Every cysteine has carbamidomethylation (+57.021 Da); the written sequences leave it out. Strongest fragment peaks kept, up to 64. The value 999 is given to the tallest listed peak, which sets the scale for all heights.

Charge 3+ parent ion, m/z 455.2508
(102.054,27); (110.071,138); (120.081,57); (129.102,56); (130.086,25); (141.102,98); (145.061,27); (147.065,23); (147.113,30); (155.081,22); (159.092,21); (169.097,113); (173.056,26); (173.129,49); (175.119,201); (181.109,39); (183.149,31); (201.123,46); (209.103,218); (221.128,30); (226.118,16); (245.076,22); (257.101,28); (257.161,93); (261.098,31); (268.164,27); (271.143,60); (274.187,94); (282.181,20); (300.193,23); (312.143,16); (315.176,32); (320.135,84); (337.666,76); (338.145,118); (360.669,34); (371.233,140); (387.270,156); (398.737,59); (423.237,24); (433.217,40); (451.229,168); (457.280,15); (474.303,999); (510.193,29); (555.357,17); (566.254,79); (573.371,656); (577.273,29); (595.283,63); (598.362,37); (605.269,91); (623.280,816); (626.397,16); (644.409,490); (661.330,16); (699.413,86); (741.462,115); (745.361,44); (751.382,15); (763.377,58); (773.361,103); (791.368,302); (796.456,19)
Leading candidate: HAELN(deam)GPAVSIVR, confident
Chemical formula: C59H98N18O19; Monoisotopic mass: 1362.7256 Da; Precursor error: +3.7 ppm; Intensity explained: 87%; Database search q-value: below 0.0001; Protein: Diaminopimelate epimerase-like protein (SMACR_02057, A0A8S8ZXI9); Location: 176-188; Protein's organism: Sordaria macrospora; Order not fixed by the main ion series: H1-A2
Identified fragments: 175.119: y1, 274.187: y2, 387.270: y3, 474.303: y4, 573.371: y5, 644.409: y6, 741.462: y7, 371.233: y7(2+), 209.103: b2, 338.145: b3, 451.229: b4, 226.118: b4(2+), 566.254: b5, 623.280: b6, 312.143: b6(2+), 360.669: b7(2+), 791.368: b8, 257.161: y2-NH3, 457.280: y4-NH3, 555.357: y5-H2O, 626.397: y6-H2O, 320.135: b3-H2O, 433.217: b4-H2O, 605.269: b6-H2O, 773.361: b8-H2O, 181.109: a2, 423.237: a4, 595.283: a6, 763.377: a8, 141.102: int. PA-CO, 145.061: int. N(deam)G-CO, 155.081: int. GP, 169.097: int. PA, 173.056: int. N(deam)G, 173.129: int. SI-CO, 201.123: int. SI, 268.164: int. PAV, 282.181: int. VSI-H2O, 300.193: int. VSI, 102.054: Imm-E, 110.071: Imm-H

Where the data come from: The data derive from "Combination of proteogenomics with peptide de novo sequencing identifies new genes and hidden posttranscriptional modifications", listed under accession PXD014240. The material is from Sordaria macrospora. Peptides were produced with trypsin as the protease.